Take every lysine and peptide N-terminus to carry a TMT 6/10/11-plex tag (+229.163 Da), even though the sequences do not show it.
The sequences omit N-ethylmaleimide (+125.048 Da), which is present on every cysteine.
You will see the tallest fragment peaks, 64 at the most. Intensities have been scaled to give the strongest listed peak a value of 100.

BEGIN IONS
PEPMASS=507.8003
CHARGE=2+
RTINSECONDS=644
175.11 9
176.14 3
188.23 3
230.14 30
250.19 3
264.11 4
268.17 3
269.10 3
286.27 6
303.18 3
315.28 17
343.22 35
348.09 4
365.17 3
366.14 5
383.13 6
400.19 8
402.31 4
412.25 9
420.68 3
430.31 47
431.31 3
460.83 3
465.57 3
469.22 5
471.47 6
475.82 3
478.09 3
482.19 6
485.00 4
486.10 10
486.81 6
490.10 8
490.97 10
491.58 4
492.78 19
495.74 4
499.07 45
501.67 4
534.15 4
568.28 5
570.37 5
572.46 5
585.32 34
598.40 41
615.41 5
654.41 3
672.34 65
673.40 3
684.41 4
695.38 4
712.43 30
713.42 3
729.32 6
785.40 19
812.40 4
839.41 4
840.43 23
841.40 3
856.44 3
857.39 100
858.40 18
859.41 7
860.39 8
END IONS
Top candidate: LSPANQR - 0.75
Peak identities: y6 = 672.34, b2 = 430.31, precursor-H2O++ = 499.07, b4 = 598.40, b1 = 343.22, y5 = 585.32, b5 = 712.43, b6 = 840.43, a1 = 315.28, y1 = 175.11, b2-H2O = 412.25, y3-NH3 = 400.19, a4 = 570.37, y5-NH3 = 568.28, a2 = 402.31, a5 = 684.41, b5-NH3 = 695.38, b2 isotope = 431.31, y6 isotope = 673.40, y2 = 303.18, b5 isotope = 713.42, b6 isotope = 841.40, y6-H2O = 654.41

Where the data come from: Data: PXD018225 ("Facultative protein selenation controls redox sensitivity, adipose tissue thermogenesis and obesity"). The sample derives from Mus musculus. enzyme=trypsin. Setup: LTQ Orbitrap Velos, CID. Fragments were measured at unit resolution, so match them within 0.5 m/z.